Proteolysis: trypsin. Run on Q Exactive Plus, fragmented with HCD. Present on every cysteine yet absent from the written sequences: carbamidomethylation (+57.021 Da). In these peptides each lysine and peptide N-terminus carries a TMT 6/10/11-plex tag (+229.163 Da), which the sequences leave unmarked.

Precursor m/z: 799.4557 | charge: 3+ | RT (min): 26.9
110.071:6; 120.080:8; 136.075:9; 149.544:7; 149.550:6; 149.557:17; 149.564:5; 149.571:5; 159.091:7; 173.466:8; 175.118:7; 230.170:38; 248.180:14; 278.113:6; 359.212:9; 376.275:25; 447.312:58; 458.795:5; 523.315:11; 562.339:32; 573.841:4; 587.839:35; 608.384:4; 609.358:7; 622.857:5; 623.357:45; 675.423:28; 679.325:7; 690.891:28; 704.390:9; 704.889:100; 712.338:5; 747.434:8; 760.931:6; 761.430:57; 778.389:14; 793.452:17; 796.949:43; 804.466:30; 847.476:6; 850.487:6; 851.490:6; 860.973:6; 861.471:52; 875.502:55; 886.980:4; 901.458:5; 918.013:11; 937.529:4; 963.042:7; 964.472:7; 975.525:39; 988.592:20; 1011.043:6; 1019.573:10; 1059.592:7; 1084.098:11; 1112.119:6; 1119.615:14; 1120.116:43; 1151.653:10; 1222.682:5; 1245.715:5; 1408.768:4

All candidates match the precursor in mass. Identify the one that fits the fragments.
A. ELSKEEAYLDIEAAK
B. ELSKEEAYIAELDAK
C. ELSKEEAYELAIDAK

ELSKEEAYIAELDAK, candidate B. Matched ions (b and y): 19 for A, 25 for B and 21 for C.

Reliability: 0.99
Marked peaks: b8^2 at 704.889, y2 at 447.312, b9^2 at 761.430, y6 at 875.502, b11^2 at 861.471, b7^2 at 623.357, b10^2 at 796.949, b13^2 at 975.525, intact tag at 230.170, b6^2 at 587.839, y3 at 562.339, y5 at 804.466, y4 at 675.423, y1 at 376.275, y7 at 988.592, parent-18^3 at 793.452, b12^2 at 918.013, b5^2 at 523.315, y14^2 at 1019.573, y8 at 1151.653, b1 at 359.212, Imm-Y at 136.075, y13^2 at 963.042, b14^2 at 1011.043, y9 at 1222.682, b7 at 1245.715, b4^2 at 458.795, b8 at 1408.768